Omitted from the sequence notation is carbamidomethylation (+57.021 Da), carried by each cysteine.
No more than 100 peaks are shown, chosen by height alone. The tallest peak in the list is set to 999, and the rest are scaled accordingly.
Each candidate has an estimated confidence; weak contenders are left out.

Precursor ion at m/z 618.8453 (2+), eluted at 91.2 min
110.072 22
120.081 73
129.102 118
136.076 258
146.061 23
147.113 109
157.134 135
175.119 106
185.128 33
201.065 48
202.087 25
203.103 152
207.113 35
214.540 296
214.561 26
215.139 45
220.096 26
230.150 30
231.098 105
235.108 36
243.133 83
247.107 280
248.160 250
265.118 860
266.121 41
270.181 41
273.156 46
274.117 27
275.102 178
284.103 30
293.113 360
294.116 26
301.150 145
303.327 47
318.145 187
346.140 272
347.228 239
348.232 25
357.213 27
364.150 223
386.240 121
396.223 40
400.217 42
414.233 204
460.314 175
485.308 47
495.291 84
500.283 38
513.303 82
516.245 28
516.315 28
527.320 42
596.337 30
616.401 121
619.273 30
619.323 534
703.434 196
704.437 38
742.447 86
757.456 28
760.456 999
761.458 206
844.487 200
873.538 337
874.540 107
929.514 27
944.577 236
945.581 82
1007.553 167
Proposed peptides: {"EYALGSGVIVTK": 0.99}
PTMs: none; Calculated monoisotopic mass: 1235.6762 Da; Explained intensity: 64%; Cleavages seen: 9 of 11; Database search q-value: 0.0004; Source protein: Serine protease (NAMH_0044, B9L778); Position in protein: 98-109; Measured neutral mass: 1235.676 Da; Order taken from the database: E1-Y2, G7-V8
Peak labels: 760.456 y8; 265.118 a2; 293.113 b2; 873.538 y9; 346.140 b3-H2O; 136.076 Imm-Y; 248.160 y2; 347.228 y3; 944.577 y10; 364.150 b3; 761.458 y8 isotope; 703.434 y7; 275.102 b2-H2O; 460.314 y4; 301.150 int(GSGV); 157.134 int(AL-CO); 616.401 y6; 129.102 y1-H2O; 147.113 y1; 874.540 y9 isotope; 742.447 y8-H2O; 945.581 y10 isotope; 270.181 int(GVI); 266.121 a2 isotope; 704.437 y7 isotope; 235.108 int(YA); 207.113 int(YA-CO); 185.128 int(AL); 230.150 y2-H2O; 516.245 b5-H2O; 357.213 int(SGVI); 294.116 b2 isotope; 348.232 y3 isotope

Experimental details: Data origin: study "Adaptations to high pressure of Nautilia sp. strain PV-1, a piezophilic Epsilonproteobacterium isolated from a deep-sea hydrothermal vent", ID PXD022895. This one is from Nautilia sp. PV-1. Recorded for this sample: strain: PV-1; material: cells; genome: NZ_CP026530. The protease here was trypsin. Measured on Q Exactive HF.